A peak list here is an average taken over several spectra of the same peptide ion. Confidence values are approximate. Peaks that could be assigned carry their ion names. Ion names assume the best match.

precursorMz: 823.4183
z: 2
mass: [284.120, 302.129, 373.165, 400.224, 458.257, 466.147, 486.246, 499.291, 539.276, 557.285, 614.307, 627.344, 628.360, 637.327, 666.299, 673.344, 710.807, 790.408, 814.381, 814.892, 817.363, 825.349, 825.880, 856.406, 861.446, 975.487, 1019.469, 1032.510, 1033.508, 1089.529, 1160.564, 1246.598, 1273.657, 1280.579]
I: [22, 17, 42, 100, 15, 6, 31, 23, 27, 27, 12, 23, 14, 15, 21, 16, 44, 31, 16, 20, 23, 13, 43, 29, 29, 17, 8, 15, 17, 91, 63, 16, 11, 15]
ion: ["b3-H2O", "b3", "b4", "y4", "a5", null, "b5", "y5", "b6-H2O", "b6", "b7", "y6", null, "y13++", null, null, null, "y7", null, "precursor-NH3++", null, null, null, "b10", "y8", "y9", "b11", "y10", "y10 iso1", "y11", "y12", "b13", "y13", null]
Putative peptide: DSVALAGGNAYQVPAGR (very strong, 99%)
Chemical formula: C70H112N22O24 | Theoretical neutral mass: 1644.8220 Da | Bond coverage: 11 of 16 | Residues the ladder does not order: D1-V3, P14-R17

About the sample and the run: The sample was obtained from Zea mays. Fragmentation | CID.